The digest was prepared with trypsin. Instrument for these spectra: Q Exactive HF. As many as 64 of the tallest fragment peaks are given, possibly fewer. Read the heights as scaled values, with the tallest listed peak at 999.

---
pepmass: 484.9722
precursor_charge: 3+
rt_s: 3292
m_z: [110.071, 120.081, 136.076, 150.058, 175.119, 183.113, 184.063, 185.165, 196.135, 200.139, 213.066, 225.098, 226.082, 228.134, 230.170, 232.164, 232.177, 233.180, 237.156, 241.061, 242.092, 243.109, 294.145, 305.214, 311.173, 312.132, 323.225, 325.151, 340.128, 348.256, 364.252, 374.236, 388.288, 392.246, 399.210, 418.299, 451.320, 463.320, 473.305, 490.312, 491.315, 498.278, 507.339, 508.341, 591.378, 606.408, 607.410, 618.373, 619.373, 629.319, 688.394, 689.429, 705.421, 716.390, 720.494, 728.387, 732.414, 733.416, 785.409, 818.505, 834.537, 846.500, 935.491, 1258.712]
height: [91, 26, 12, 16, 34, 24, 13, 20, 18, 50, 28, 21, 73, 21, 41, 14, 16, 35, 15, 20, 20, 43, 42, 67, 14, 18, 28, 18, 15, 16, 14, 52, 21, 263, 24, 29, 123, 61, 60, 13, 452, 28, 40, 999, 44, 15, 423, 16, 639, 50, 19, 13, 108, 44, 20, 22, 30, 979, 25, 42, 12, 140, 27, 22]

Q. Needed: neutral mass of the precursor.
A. Take the m/z, subtract 1.00728, multiply what remains by 3, and you get 1451.895 Da.

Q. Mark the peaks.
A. y1 at 451.32, y2 at 508.34, y3 at 607.41, y4 at 720.49, y5 at 834.54, b1 at 392.25, b2 at 491.32, b3 at 619.37, b4 at 733.42, b5 at 846.50, b2-H2O at 473.31, b4-NH3 at 716.39, a1 at 364.25, a2 at 463.32, a3 at 591.38, a4 at 705.42, a5 at 818.51, int. VQ-CO at 200.14, int. VQ at 228.13, int. QN at 243.11, cleaved tag at 305.21

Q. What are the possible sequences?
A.
1. [TMTpro]-SVQNLVGK[TMTpro] | confident

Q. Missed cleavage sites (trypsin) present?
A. The peptide contains none.

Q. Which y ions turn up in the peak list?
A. y1, y2, y3, y4 and y5.